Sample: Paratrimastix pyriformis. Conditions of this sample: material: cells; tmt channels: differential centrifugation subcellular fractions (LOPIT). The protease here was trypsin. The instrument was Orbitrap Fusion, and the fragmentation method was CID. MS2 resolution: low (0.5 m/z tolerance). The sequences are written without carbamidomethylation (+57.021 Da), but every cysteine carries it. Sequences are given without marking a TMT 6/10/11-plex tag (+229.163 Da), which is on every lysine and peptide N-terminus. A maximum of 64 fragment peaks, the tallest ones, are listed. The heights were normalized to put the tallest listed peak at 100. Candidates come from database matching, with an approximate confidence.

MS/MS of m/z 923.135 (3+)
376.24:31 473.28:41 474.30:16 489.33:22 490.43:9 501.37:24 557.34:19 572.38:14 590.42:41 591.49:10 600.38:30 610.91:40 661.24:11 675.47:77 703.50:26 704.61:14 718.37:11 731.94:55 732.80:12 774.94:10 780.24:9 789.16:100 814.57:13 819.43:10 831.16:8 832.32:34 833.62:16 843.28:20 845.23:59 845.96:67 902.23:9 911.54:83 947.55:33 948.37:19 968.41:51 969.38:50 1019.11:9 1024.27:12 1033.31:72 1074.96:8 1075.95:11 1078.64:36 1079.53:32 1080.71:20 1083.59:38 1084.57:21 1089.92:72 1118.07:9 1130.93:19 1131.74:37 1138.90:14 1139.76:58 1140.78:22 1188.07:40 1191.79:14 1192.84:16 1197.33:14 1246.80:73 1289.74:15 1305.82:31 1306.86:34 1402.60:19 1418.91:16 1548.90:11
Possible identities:
1) DQFMCTAHEINLMDELTLK, firm, 99%
Elemental formula: C114[13C]8H197N27[15N]2O37S3
Calculated monoisotopic mass: 2766.3796 Da
Bond coverage: 14 of 18
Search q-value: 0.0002
From protein: DEAD-box ATP-dependent RNA helicase 6 (PAPYR_4172, A0ABQ8UKN7)
Protein positions: 287-305
Protein's organism: Paratrimastix pyriformis
Precursor neutral mass: 2766.383 Da
Order not shown by the fragments: D1-Q2, M4-A7
Peak identities: 376.24 -> y1 | 489.33 -> y2 | 590.42 -> y3 | 703.50 -> y4 | 832.32 -> y5 | 947.55 -> y6 | 1078.64 -> y7 | 1191.79 -> y8 | 1305.82 -> y9 | 1418.91 -> y10 | 843.28 -> y12 2+ | 1074.96 -> y16 2+ | 473.28 -> b2 | 1083.59 -> b7 | 610.91 -> b8 2+ | 675.47 -> b9 2+ | 731.94 -> b10 2+ | 789.16 -> b11 2+ | 845.23 -> b12 2+ | 968.41 -> b14 2+ | 1033.31 -> b15 2+ | 1089.92 -> b16 2+ | 572.38 -> y3-H2O | 814.57 -> y5-H2O | 474.30 -> b2 13C | 490.43 -> y2 13C | 591.49 -> y3 13C | 704.61 -> y4 13C | 948.37 -> y6 13C | 1084.57 -> b7 13C